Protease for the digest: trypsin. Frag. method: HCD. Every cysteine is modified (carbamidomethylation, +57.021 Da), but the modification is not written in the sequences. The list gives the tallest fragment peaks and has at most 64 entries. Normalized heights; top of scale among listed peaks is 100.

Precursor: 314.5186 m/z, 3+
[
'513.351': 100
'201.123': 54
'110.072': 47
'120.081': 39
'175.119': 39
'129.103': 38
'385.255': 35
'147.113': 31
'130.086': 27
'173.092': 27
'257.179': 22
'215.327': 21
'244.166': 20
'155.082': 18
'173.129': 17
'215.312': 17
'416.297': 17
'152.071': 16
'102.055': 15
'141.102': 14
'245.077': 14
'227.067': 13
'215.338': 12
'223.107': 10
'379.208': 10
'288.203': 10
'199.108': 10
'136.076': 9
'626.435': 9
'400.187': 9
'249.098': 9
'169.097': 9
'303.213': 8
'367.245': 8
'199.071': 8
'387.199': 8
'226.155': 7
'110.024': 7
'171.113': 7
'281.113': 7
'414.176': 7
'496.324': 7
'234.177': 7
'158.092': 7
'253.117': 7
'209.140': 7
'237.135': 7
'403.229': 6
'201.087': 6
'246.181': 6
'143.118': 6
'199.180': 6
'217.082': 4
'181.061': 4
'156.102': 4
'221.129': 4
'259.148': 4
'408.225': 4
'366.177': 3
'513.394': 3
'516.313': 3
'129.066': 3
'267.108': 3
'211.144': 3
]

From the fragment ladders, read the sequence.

With a charge of 3+, the precursor at m/z 314.5186 amounts to 940.534 Da as a neutral molecule.

With water plus a proton (19.018) as the starting point, the y ladder from the C-terminus reads:
y1 147.113: +128.095 = K
y2 303.213: +156.100 = R
y3 416.297: +113.084 = L/I
y4 513.351: +97.054 = P
y5 626.435: +113.084 = L/I
From the end of the y ladder to the whole peptide (MH+): 315.11 = a gap that could be E + W

Sequence with mass gaps: [gap 315.11]LPLRK. L stands for leucine or isoleucine, which have the same mass.

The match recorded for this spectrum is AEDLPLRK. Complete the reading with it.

315.11: AED, 315.107 by calculation
Its calculated mass is 940.534 Da, and the precursor gives 940.534.

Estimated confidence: 99%
Peak annotations: 147.11 -> y1, 303.21 -> y2, 416.30 -> y3, 513.35 -> y4, 257.18 -> y4++, 626.44 -> y5, 201.09 -> b2, 129.10 -> y1-H2O, 130.09 -> y1-NH3, 496.32 -> y4-NH3, 173.09 -> a2, 367.25 -> internal PLR, 102.06 -> imm(E)